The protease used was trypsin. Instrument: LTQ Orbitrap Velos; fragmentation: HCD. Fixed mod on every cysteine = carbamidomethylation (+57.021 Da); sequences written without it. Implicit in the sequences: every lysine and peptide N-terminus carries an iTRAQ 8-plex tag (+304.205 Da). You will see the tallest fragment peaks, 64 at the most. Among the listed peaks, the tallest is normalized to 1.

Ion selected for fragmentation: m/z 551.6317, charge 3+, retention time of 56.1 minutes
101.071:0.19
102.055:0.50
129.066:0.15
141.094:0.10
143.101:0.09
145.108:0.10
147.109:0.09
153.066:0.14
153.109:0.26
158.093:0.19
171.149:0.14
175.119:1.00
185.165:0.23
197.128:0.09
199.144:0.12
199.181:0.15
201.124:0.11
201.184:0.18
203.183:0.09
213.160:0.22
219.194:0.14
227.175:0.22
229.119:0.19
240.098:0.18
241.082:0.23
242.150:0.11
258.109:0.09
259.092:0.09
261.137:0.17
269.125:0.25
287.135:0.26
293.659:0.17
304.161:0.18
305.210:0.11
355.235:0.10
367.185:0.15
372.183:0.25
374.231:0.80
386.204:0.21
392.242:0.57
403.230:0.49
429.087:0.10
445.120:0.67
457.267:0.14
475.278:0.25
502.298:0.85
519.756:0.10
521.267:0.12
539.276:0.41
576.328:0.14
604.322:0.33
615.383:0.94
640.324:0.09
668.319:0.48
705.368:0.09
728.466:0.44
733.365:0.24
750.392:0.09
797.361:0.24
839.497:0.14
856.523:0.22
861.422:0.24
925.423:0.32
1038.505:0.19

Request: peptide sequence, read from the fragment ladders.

From precursor m/z 551.6317 and charge 3+, the neutral mass comes to 1651.873 Da.

y series, read from the C-terminus, starting from water plus a proton (19.018):
y1 175.119: +156.101 = R
y2 304.161: +129.042 = E
y3 403.230: +99.069 = V
y4 502.298: +99.068 = V
y5 615.383: +113.085 = L/I
y6 728.466: +113.083 = L/I
y7 856.523: +128.057 = Q
From: last y ion; to: whole peptide (MH+); difference: 796.36 = residues not identified by this step

b-ion ladder, read starting at the N-terminus, from a single proton (1.007):
b1 392.242: +391.235 = S with the terminal +304.21
b2 539.276: +147.034 = M(+15.99)
b3 668.319: +129.043 = E
b4 797.361: +129.042 = E
b5 925.423: +128.062 = Q
b6 1038.505: +113.082 = L/I

Record: peptide SM(ox)EEQLLVVER, matched; mass 1651.876 Da, calculated. The ladders do not distinguish L from I.

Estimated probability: 99%
Fragment ions: 101.071 [immonium Q]; 102.055 [immonium E]; 158.093 [y1-NH3]; 171.149 [int VV-CO]; 175.119 [y1]; 185.165 [int LV-CO]; 199.144 [int VV]; 199.181 [int LL-CO]; 201.124 [int VE-CO]; 213.160 [int LV]; 227.175 [int LL]; 229.119 [int VE]; 240.098 [int EQ-H2O]; 241.082 [int EE-H2O]; 242.150 [int QL]; 258.109 [int EQ]; 259.092 [int EE]; 287.135 [y2-NH3]; 304.161 [y2]; 305.210 [intact tag]; 355.235 [int QLL]; 386.204 [y3-NH3]; 392.242 [b1]; 403.230 [y3]; 475.278 [b2-CH4SO]; 502.298 [y4]; 521.267 [b2-H2O]; 539.276 [b2]; 604.322 [b3-CH4SO]; 615.383 [y5]; 640.324 [a3]; 668.319 [b3]; 728.466 [y6]; 733.365 [b4-CH4SO]; 797.361 [b4]; 839.497 [y7-NH3]; 856.523 [y7]; 861.422 [b5-CH4SO]; 925.423 [b5]; 1038.505 [b6]